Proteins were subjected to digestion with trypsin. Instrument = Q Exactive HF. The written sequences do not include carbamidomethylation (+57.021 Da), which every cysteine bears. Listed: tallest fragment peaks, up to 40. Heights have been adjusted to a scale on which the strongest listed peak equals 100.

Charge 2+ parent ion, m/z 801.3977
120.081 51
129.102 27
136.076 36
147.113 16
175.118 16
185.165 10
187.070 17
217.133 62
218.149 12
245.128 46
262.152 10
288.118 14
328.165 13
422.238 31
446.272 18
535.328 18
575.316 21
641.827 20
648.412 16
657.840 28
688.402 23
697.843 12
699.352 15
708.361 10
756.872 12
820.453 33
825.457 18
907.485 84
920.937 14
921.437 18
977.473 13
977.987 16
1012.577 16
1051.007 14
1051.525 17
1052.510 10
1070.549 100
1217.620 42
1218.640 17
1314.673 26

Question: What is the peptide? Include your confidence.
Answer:
1. ADTPFYSGDLLGFAK [firm]

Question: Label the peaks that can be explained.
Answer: y1 (147.11), y2 (218.15), y4 (422.24), y5 (535.33), y6 (648.41), y8 (820.45), y9 (907.49), y10 (1070.55), y11 (1217.62), y12 (1314.67), y12++ (657.84), y13++ (708.36), b2 (187.07), b3 (288.12), y1-H2O (129.10), y13-H2O++ (699.35), y14-H2O++ (756.87), internal PF-CO (217.13), internal PF (245.13), F immonium (120.08), Y immonium (136.08)